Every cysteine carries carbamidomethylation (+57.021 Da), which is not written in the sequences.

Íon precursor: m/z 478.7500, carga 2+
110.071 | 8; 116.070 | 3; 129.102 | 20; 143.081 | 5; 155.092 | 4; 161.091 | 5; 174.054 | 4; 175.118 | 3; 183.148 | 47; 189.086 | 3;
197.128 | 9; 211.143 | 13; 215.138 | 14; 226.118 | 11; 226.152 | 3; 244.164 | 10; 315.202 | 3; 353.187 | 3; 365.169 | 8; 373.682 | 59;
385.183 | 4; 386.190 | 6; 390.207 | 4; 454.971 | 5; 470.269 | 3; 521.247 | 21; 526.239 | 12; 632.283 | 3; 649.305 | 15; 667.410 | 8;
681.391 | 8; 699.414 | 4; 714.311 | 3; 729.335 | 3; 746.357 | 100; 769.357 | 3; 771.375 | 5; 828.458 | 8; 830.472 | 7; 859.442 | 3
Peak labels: {"y1 +R": 175.118, "y3 +SQ": 390.207, "y4 +M": 521.247, "y5 +Q": 649.305, "y6 +P": 746.357, "y6++": 373.682, "y7 +L": 859.442, "b2 +PL": 211.143, "y5-NH3": 632.283, "y6-NH3": 729.335, "y6-NH3++": 365.169, "a2": 183.148, "int. PQ": 226.118}
Peptide: PLPQMSQR
Assignment confidence: confident
Runners-up: none in contention
Modifications: none; Molecular formula: C40H69N13O12S; Calculated mass: 955.4909 Da; Taxon: Homo sapiens; Order taken from the database: S6-Q7

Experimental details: This one is from Homo sapiens. Which fragmentation method? HCD.